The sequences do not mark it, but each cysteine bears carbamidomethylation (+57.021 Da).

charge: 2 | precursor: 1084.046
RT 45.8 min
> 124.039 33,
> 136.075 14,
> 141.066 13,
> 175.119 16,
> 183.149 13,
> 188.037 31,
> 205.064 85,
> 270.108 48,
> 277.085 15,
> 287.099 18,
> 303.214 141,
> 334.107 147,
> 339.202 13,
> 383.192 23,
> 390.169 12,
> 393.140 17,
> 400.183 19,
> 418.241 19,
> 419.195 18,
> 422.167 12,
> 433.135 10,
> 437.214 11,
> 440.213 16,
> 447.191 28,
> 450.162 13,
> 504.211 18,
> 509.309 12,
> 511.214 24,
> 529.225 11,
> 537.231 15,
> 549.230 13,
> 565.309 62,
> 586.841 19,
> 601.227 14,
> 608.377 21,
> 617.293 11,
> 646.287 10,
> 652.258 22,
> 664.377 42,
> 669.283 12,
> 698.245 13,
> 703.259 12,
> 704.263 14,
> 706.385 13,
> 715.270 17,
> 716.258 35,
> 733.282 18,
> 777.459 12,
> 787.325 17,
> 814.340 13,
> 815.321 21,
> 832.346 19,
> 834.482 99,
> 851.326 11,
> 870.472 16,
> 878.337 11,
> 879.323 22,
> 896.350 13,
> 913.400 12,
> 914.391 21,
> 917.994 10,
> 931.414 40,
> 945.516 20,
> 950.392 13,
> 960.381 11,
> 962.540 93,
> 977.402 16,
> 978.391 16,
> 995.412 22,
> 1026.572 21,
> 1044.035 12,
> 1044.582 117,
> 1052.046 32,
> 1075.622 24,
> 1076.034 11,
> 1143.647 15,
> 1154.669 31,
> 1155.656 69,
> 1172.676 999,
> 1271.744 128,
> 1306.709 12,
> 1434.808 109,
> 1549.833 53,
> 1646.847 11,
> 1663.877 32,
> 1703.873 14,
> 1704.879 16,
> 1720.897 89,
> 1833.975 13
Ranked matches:
1. GM[Oxidation]ELGNDYVPIQGLVFDRK (0.99)
Mods: oxidation on M2 | Calculated monoisotopic mass: 2166.0779 Da | Intensity explained: 82% | Backbone bonds with an ion: 16 of 18 | Observed mass: 2166.077 Da | Order taken from the database: G1-M2, R18-K19
Explained peaks:
- Imm-Y, 136.075
- b2-CH4SO, 141.066
- b2, 205.064
- b3-CH4SO, 270.108
- int. M[Oxidation]E, 277.085
- int. GND, 287.099
- y2, 303.214
- b3, 334.107
- int. PIQ, 339.202
- b4-CH4SO, 383.192
- int. M[Oxidation]EL, 390.169
- int. NDY, 393.140
- int. LGND, 400.183
- y3, 418.241
- a4, 419.195
- b5-CH4SO, 440.213
- b4, 447.191
- int. GNDY, 450.162
- b5, 504.211
- int. PIQGL, 509.309
- y4, 565.309
- y10^2+, 586.841
- b6-NH3, 601.227
- int. PIQGLV, 608.377
- y5, 664.377
- b7-CH4SO, 669.283
- b7-H2O, 715.270
- b7-NH3, 716.258
- b7, 733.282
- y6, 777.459
- b8-CH4SO, 832.346
- y7, 834.482
- b8-H2O, 878.337
- b8-NH3, 879.323
- b8, 896.350
- b9-CH4SO, 931.414
- y8-NH3, 945.516
- y8, 962.540
- b9-H2O, 977.402
- b9-NH3, 978.391
- b9, 995.412
- prec-CH4SO^2+, 1052.046
- y9, 1075.622
- y10-H2O, 1154.669
- y10-NH3, 1155.656
- y10, 1172.676
- y11, 1271.744
- y12, 1434.808
- y13, 1549.833
- y14-NH3, 1646.847
- y14, 1663.877
- y15-NH3, 1703.873
- y15-NH3 13C, 1704.879
- y15, 1720.897
- y16, 1833.975

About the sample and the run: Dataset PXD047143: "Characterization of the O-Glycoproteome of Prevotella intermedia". Sample: Prevotella intermedia ATCC 25611 = DSM 20706. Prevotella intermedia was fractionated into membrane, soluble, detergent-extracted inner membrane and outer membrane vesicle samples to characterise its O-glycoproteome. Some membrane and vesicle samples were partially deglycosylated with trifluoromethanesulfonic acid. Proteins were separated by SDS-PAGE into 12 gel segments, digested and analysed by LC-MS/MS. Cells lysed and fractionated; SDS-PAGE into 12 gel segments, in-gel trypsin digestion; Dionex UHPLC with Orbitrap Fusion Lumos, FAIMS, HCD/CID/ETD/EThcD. Conditions of this sample: strain: ATCC 25611. Protease: trypsin. Instrument used: Orbitrap Fusion Lumos.